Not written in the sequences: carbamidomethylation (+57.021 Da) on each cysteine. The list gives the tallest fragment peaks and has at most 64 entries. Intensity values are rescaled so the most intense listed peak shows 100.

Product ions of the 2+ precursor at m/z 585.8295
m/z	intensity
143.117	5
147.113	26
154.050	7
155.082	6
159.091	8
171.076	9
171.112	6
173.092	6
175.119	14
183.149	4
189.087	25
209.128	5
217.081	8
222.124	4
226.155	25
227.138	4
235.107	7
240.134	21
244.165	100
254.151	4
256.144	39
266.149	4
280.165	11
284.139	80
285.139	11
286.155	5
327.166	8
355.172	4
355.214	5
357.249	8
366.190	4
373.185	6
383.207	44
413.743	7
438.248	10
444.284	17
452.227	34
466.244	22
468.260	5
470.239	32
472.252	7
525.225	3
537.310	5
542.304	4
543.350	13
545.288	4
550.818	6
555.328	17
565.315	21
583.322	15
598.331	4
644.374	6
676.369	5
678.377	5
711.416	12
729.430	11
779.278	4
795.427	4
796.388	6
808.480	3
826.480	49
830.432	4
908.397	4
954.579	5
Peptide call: SEKPWVSLPK
Certainty: confident
Modifications: none
Error: -0.0 ppm
Backbone bonds with an ion: 8 of 9
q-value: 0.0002
Source protein: 40S ribosomal protein S4 (MMYC01_200788, A0A175WHN2)
Position in protein: 230-239
Measured neutral mass: 1169.644 Da
Specificity: one end was not made by the enzyme
Fragment matches:
244.17 → y2
826.48 → y7
383.21 → int PWV
470.24 → int PWVS
147.11 → y1
189.09 → a2
226.16 → y2-H2O
444.28 → y4
583.32 → int PWVSL
543.35 → y5
711.42 → y6-H2O
729.43 → y6
217.08 → b2
327.17 → b3-H2O
357.25 → y3
159.09 → imm(W)
413.74 → y7++
373.19 → int WVS
954.58 → y8
227.14 → y2-NH3

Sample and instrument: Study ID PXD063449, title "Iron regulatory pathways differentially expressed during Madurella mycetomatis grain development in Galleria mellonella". The sample was obtained from Madurella mycetomatis. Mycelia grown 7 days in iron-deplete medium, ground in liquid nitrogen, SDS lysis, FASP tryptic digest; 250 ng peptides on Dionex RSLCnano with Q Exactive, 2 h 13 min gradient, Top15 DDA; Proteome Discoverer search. Recorded for this sample: strain: MM55; material: mycelia; treatment: iron limitation; time: 7 days; medium: iron-deplete yeast nitrogen base with glucose and glutamine, pH 6.5; extract: SDS lysate, FASP tryptic digest. enzyme=trypsin. Instrument = Q Exactive; fragmentation = HCD.